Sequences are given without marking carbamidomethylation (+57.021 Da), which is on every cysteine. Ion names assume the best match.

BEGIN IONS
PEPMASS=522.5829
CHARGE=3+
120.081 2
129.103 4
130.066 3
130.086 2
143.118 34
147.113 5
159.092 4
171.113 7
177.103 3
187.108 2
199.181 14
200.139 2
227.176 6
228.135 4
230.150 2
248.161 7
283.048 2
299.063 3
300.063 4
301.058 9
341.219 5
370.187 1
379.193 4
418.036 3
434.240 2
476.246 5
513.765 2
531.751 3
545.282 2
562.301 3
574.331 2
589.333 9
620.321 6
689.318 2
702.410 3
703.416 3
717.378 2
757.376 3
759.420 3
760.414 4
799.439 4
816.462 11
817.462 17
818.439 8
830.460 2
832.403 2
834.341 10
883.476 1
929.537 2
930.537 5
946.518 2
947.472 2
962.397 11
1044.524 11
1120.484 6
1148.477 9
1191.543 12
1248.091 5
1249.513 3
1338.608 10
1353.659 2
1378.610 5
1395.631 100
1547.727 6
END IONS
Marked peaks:
ion	m/z
y1	147.113
y2	248.161
y3	434.240
y4	562.301
y7	947.472
y8++	531.751
y9	1191.543
y10	1338.608
y11	1395.631
b2	171.113
b3	228.135
y1-H2O	129.103
y1-NH3	130.086
y2-H2O	230.150
y11-NH3	1378.610
y11-H2O++	689.318
a2	143.118
a3	200.139
F immonium	120.081
W immonium	159.092
Peptide call: GLGFEDRNDQWTK
Match confidence: 99%
Not ruled out: nothing close
Modifications: none
Elemental formula: C68H100N20O23
Precursor error: -0.1 ppm
Matched intensity: 49%
Backbone bonds with an ion: 9 of 12
Order not fixed by the main ion series: G1-L2, R7-D9

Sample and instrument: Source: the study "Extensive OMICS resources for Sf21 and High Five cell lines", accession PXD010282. The study covers Spodoptera frugiperda and Trichoplusia ni. Conditions of this sample: strain: High Five; material: cells; extract: tryptic peptides, high pH reversed-phase prefractionated; method: MaxQuant Andromeda peak list, HCD FTMS. Cleaved with trypsin. Processing: isotope clusters collapsed and converted to charge 1; other peaks left as measured.